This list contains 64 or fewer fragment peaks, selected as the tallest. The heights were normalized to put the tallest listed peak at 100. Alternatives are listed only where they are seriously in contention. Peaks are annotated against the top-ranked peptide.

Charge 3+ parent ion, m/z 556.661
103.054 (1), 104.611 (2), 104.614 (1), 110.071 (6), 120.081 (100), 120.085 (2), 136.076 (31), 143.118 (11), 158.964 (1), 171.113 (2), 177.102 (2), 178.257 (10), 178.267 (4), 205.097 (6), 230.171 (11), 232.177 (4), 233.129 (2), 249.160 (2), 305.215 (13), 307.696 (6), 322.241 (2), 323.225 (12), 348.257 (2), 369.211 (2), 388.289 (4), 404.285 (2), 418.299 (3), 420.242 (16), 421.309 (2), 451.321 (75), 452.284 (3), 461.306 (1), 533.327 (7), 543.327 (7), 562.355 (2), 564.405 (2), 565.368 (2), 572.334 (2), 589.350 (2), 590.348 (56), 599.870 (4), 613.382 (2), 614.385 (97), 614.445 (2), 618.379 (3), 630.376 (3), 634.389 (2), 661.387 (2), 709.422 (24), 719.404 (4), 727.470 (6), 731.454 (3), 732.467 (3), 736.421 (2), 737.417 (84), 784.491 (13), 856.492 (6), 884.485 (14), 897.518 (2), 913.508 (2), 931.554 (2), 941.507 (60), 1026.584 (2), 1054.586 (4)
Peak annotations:
imm F	120.081
imm Y	136.076
int. LG-CO	143.118
int. LG	171.113
int. GF-CO	177.102
int. GF	205.097
cleaved tag	305.215
y2++	307.696
b1	420.242
y1	451.321
b2	533.327
a3	562.355
b3-H2O	572.334
b3	590.348
y2	614.385
a4	709.422
b4-H2O	719.404
y3	727.470
b4	737.417
y4	784.491
a5	856.492
b5	884.485
a6	913.508
y5	931.554
b6	941.507
b7	1054.586
Leading candidate: [TMTpro]-DLGFFGIYK[TMTpro]
Posterior probability: 0.99
Mods: a TMTpro tag on the N-terminus and a TMTpro tag on K9
Elemental formula: C69[13C]14H124N12[15N]4O19
Monoisotopic mass: 1666.9580 Da
Organism: Mus musculus
Measured neutral mass: 1666.961 Da

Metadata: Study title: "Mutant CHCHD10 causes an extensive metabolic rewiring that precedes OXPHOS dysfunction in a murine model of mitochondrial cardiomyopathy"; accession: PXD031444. Species of origin: Mus musculus. The enzyme used for digestion was trypsin. Which instrument and fragmentation? Orbitrap Fusion Lumos and HCD.